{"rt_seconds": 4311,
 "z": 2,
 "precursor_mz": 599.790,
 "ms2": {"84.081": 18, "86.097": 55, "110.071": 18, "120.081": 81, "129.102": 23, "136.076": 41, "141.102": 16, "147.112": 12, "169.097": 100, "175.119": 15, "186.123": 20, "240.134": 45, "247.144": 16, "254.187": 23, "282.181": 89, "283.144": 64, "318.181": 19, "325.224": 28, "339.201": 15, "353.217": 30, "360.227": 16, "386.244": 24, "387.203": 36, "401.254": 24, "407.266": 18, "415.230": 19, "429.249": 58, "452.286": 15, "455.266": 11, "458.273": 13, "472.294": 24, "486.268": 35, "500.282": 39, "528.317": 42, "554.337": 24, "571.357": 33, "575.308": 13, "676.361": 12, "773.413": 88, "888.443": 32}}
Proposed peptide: FYDPTEGTIR
Probability correct: 99%
Chemical formula: C54H79N13O18; Calculated monoisotopic mass: 1197.5666 Da; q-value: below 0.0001; Organism: Bacillus atrophaeus; Observed mass: 1197.565 Da
Peak identities:
immonium L/I 86.10
immonium F 120.08
immonium Y 136.08
y1 175.12
a2 283.14
y4-17 429.25
y5 575.31
y6 676.36
y7 773.41
y8 888.44

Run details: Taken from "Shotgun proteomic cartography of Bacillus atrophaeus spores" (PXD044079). In terms of species, the sample is from Bacillus atrophaeus ATCC 9372. The sample: strain: ATCC 9372; material: spores; extract: SDS-PAGE single band, trypsin digest. Cleaved with trypsin. The instrument was Q Exactive HF.